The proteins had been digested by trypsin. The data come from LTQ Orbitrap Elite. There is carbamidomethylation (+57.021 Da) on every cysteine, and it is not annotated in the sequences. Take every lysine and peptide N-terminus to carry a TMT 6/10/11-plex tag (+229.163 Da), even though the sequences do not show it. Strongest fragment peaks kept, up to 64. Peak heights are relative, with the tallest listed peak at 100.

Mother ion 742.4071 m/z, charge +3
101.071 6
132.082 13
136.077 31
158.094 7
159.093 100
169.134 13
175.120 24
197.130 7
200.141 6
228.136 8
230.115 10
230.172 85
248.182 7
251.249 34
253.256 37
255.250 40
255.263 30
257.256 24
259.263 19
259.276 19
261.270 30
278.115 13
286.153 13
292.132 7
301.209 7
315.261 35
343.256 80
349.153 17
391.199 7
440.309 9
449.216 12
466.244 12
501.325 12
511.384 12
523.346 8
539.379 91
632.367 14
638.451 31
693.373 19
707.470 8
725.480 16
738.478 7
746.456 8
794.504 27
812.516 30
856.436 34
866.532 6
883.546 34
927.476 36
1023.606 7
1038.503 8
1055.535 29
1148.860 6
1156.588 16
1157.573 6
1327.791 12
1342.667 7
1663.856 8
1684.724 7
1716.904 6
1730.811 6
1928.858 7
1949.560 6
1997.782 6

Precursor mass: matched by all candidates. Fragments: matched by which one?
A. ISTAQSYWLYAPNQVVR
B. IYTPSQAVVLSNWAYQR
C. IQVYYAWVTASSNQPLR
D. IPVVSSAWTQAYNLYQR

Option D. Matching the b and y ions to the spectrum gives 2 for A, 3 for B, 2 for C and 15 for D.

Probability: 99%
Assigned peaks: 175.120 (y(1)), 466.244 (y(3)), 693.373 (y(5)), 856.436 (y(6)), 927.476 (y(7)), 1055.535 (y(8)), 1156.588 (y(9)), 1342.667 (y(10)), 343.256 (b(1)), 440.309 (b(2)), 539.379 (b(3)), 638.451 (b(4)), 725.480 (b(5)), 812.516 (b(6)), 883.546 (b(7)), 158.094 (y(1)-NH3), 286.153 (y(2)-NH3), 449.216 (y(3)-NH3), 1038.503 (y(8)-NH3), 707.470 (b(5)-H2O), 794.504 (b(6)-H2O), 315.261 (a(1)), 511.384 (a(3)), 169.134 (int(PV-CO)), 197.130 (int(PV)), 200.141 (int(NL-CO)), 228.136 (int(NL)), 230.115 (int(TQ)), 278.115 (int(YN)), 292.132 (int(YQ)), 349.153 (int(AYN)), 391.199 (int(YNL)), 101.071 (imm(Q)), 136.077 (imm(Y)), 159.093 (imm(W)), 230.172 (tag ion)